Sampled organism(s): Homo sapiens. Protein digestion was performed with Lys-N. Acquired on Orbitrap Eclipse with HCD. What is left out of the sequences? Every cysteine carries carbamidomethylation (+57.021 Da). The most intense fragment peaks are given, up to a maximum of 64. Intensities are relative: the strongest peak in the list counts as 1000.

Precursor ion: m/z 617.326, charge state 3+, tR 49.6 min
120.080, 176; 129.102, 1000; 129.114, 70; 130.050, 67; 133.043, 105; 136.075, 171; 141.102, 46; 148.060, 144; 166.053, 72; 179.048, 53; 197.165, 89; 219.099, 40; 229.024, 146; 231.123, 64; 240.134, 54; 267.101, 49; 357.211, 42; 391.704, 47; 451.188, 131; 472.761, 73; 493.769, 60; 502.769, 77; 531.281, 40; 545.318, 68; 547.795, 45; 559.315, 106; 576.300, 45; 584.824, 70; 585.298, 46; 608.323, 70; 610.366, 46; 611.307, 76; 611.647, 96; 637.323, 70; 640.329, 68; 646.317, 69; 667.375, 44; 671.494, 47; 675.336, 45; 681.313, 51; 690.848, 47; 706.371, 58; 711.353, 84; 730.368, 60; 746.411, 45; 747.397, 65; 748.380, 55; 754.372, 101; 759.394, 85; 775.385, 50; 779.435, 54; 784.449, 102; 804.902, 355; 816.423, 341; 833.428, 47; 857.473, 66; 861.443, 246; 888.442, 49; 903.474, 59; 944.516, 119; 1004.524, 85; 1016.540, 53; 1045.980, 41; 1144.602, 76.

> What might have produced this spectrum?
KITSFEEAKGLDRINE - very strong, 99%

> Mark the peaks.
y1: 148.060
y4: 531.281
y5: 646.317
y6: 759.394
y7: 816.423
y8: 944.516
y8^2: 472.761
y10: 1144.602
y11^2: 637.323
y13^2: 754.372
y14^2: 804.902
y15^2: 861.443
b6: 706.371
y1-H2O: 130.050
b5-H2O: 559.315
b8-H2O: 888.442
b9-H2O: 1016.540
parent-NH3^3: 611.647
Imm-F: 120.080
Imm-R: 129.114

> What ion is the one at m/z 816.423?
The peak at m/z 816.423 is the ion y7, which here means the last 7 residues (GLDRINE), charge 1+.

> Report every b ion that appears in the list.
b6.

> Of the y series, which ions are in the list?
y1, y4, y5, y6, y7, y8, y10, y11, y13, y14 and y15.